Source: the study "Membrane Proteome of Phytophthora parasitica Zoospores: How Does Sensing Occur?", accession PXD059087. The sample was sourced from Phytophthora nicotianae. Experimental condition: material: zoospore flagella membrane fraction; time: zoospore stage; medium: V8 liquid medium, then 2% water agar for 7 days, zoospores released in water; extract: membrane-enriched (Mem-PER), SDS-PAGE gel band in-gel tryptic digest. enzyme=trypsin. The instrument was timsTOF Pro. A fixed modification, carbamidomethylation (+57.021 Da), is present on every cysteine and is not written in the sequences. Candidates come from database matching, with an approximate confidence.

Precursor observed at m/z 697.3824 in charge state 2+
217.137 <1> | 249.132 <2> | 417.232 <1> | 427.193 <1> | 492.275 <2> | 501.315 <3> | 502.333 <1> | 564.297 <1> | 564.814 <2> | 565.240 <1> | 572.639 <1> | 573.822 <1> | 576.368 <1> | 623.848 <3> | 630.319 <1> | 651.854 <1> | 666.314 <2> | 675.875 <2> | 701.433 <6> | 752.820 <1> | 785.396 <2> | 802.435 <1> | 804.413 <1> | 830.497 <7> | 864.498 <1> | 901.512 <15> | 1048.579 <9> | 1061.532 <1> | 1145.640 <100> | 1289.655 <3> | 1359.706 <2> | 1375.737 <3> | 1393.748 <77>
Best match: FTPFAESIRPTK - 0.99
Modified residues: none; Molecular formula: C65H100N16O18; Monoisotopic mass: 1392.7402 Da; Precursor mass error: +7.2 ppm; Matched intensity: 84%; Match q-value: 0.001; Measured neutral mass: 1392.750 Da; Order not shown by the fragments: A5-E6, S7-I8, R9-K12
Fragment assignments:
1145.640  y10
1393.748  prec
901.512  y8
1048.579  y9
701.433  y6
501.315  y4
623.848  y11(2+)
564.814  y10-NH3(2+)